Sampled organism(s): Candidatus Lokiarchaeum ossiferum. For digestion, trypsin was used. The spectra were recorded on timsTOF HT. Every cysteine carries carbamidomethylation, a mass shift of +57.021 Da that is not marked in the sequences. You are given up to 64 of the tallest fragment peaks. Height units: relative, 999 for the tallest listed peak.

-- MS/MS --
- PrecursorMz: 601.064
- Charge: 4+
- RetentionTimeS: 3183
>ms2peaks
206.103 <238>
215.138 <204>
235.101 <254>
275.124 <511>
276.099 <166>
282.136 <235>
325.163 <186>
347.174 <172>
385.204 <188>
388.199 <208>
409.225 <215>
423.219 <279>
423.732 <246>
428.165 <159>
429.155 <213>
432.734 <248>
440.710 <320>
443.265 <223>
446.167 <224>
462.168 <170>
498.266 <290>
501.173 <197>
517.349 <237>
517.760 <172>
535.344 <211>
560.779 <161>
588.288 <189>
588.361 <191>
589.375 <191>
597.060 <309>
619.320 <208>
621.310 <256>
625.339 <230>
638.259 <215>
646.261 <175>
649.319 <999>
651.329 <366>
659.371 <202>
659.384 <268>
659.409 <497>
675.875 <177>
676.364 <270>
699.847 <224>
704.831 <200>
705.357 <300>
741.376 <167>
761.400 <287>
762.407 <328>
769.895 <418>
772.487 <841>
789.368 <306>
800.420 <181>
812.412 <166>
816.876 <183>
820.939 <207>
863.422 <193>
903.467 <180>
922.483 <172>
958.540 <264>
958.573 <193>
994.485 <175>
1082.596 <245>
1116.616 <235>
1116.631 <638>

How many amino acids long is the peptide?
It has 22 residues.

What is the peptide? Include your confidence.
1. HHIFNLTGMSFSAGELAAEIKK (very high)

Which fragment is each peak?
649.319 [b(5)]; 772.487 [y(7)]; 1116.631 [y(11)]; 275.124 [b(2)]; 659.409 [y(6)]; 769.895 [y(15)^2+]; 762.407 [b(6)]; 423.219 [b(7)-18^2+]; 863.422 [b(16)-17^2+]; 958.573 [y(9)]; 588.361 [y(5)]; 325.163 [b(5)^2+]; 675.875 [y(13)^2+]; 741.376 [y(14)^2+]; 276.099 [int(GMS)]; 560.779 [b(10)-18^2+]

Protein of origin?
GDP-L-fucose synthase (NEF87_000166, A0ABY6HKD3), residues 236 to 257.

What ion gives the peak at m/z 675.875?
m/z 675.875 = y(13)^2+; the last 13 residues (SFSAGELAAEIKK), charge 2+.

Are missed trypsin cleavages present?
Yes, 1: after K21.

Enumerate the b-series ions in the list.
b2, b5 and b6.